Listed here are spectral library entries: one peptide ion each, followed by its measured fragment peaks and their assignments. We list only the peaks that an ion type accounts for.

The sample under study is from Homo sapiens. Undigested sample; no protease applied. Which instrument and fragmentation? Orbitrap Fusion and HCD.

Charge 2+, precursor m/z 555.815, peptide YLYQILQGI
84.045 19 imm(Q-NH3)
86.097 100 imm(L/I)
101.071 17 imm(Q)
132.103 33 y1
136.076 60 imm(Y)
171.114 7 y2-H2O
189.125 62 y2
214.156 5 QI-CO internal
242.152 21 QI internal
249.162 37 a2
277.157 35 b2
292.131 32 YQ internal
299.174 21 y3-H2O
300.158 8 y3-NH3
317.184 24 y3
355.236 5 QIL internal
405.217 22 LYQ internal
430.270 33 y4
440.222 9 b3
518.302 8 LYQI internal
543.355 12 y5
546.812 6 precursor-H2O++
568.281 26 b4
653.370 9 a5
664.341 6 b5-NH3
671.415 5 y6
681.366 51 b5
794.451 29 b6
922.510 38 b7
979.532 16 b8
Match confidence: confident, 99%

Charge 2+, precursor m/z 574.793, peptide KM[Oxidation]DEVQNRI
84.080 70 imm(K-NH3)
101.107 5 a1
212.139 13 b2-CH4SO
271.176 5 y2-NH3
288.204 5 y2
327.166 6 b3-CH4SO
391.165 4 b3
392.113 5 M[Oxidation]DE internal
402.247 5 y3
509.244 6 b8++
513.279 5 y4-NH3
530.305 17 y4
542.792 100 precursor-CH4SO++
565.783 5 precursor-H2O++
566.277 26 precursor-NH3++
619.274 4 b5
629.373 32 y5
758.415 37 y6
873.443 63 y7
956.480 61 y8-CH4SO
1020.478 35 y8
Match confidence: confident, 99%

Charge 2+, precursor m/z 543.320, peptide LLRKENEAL
84.045 8 imm(E-H2O)
84.081 15 imm(K-NH3)
86.097 100 imm(L/I)
102.055 12 imm(E)
132.103 18 y1
199.182 29 a2
203.140 9 y2
227.177 9 b2
369.222 6 b6-NH3++
383.280 12 b3
433.252 7 b7-H2O++
442.257 16 b7++
469.264 14 b8-NH3++
477.776 40 b8++
486.781 13 y8++
511.376 8 b4
534.319 10 precursor-H2O++
534.813 10 precursor-NH3++
640.420 13 b5
754.463 16 b6
841.459 13 y7-H2O
855.512 15 a7
859.471 6 y7
883.507 18 b7
954.545 7 b8
972.555 6 y8
Match confidence: confident, 99%

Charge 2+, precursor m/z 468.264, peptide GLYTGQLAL
84.044 11 imm(Q-NH3)
86.096 100 imm(L/I)
101.071 8 imm(Q)
132.102 54 y1
136.076 35 imm(Y)
143.118 50 a2
171.113 22 b2
185.128 8 y2-H2O
186.087 6 GQ internal
203.139 14 y2
237.124 5 YT-CO internal
242.150 9 QL internal
265.119 5 YT internal
287.135 6 TGQ internal
334.177 6 b3
435.224 5 b4
620.305 5 b6
715.380 5 b7-H2O
733.386 14 b7
765.414 12 y7
786.416 9 b8-H2O
787.406 8 b8-NH3
804.425 18 b8
Match confidence: confident, 99%

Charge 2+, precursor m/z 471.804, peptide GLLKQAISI
84.081 19 imm(K-NH3)
86.096 100 imm(L/I)
132.102 45 y1
143.118 27 a2
157.134 4 AI-CO internal
171.113 14 b2
185.129 3 AI internal
200.103 4 QA internal
201.124 9 y2-H2O
219.134 84 y2
242.187 6 LK internal
284.197 6 b3
313.188 4 QAI internal
332.219 3 y3
362.740 3 b7++
370.246 3 LKQ internal
386.751 3 y7++
406.256 12 b8++
441.283 9 LKQA internal
462.799 5 precursor-H2O++
522.341 4 b5-H2O
540.352 6 b5
611.389 27 b6
641.400 4 y6-H2O
659.409 8 y6
724.473 72 b7
772.493 12 y7
793.494 7 b8-H2O
811.505 24 b8
Match confidence: confident, 99%

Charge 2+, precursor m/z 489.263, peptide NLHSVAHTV
86.096 17 imm(L/I)
110.071 100 imm(H)
118.086 7 y1
200.139 24 a2
201.123 4 y2-H2O
209.103 7 AH internal
219.134 16 y2
225.098 7 HS internal
239.114 5 HT internal
338.182 13 y3-H2O
347.182 8 b3-H2O
348.166 4 b3-NH3
356.193 4 y3
365.193 10 b3
366.694 15 y7-H2O++
375.698 18 y7++
380.198 8 b7++
395.204 13 HSVA internal
409.219 6 y4-H2O
430.722 10 b8++
452.225 5 b4
480.257 29 precursor-H2O++
533.282 4 b5-H2O
595.320 10 y6-H2O
613.330 11 y6
622.330 10 b6
732.378 5 y7-H2O
750.387 11 y7
Match confidence: confident, 99%